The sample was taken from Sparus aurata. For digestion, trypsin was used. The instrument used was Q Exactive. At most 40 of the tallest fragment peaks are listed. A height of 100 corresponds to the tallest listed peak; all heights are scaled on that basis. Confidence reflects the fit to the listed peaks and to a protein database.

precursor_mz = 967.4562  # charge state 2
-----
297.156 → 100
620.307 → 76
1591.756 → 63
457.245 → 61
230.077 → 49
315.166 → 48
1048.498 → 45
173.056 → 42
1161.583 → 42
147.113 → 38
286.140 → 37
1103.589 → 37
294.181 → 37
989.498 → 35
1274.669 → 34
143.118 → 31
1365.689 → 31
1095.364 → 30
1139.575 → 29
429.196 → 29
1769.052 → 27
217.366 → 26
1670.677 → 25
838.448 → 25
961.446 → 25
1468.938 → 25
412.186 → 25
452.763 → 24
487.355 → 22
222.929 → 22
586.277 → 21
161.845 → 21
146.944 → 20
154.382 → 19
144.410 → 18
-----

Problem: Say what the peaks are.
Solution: 147.113 -> y1 +K; 294.181 -> y2 +F; 457.245 -> y3 +Y; 620.307 -> y4 +Y; 1048.498 -> y8; 1161.583 -> y9 +I; 1274.669 -> y10 +I; 1591.756 -> y13 +DSD; 173.056 -> b2 +GD; 230.077 -> b3 +G; 286.140 -> DGI internal; 429.196 -> IDEA internal

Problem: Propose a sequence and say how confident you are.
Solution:
- GDGIDSDIIDEAIYYFK (99%)

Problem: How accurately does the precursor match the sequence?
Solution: The m/z should be 967.4569 in theory, so the error is -0.7 ppm.